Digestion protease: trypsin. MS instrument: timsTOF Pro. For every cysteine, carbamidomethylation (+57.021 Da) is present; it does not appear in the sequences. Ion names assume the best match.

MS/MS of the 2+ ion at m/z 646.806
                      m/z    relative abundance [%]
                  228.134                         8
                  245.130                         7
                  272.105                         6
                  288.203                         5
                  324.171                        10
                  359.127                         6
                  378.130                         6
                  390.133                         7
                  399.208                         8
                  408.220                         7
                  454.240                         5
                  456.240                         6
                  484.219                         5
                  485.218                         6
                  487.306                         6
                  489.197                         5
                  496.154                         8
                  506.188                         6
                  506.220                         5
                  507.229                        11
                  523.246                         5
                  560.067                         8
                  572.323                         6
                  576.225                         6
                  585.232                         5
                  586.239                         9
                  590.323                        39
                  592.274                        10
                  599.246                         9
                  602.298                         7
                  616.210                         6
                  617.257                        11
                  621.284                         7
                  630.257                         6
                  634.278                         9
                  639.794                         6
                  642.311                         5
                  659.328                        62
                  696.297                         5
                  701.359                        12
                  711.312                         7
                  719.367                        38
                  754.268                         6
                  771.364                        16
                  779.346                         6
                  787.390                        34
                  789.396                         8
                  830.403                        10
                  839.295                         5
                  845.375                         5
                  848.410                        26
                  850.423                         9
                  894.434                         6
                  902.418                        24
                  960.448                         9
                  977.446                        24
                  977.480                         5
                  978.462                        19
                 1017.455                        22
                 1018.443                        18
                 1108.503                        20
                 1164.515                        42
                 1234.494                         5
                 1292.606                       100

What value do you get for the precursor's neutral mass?
Using (m/z − 1.00728) × 2, the mass is 1291.597 Da.

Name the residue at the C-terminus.
It is arginine (R).

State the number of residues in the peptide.
Number of residues: 10.

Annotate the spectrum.
y2 at 288.203; internal FDD at 378.130; internal PCNL at 485.218; b4-NH3 at 489.197; internal FDDQ at 506.188; b4 at 506.220; b5-NH3 at 617.257; b5 at 634.278; y5-NH3 at 642.311; y5 at 659.328; y6 at 787.390; y7 at 902.418; y8 at 1017.455; y9 at 1164.515; precursor at 1292.606

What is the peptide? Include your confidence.
  KFDDQPCNLR	confident

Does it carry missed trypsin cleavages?
Number missed: 1, directly after K1.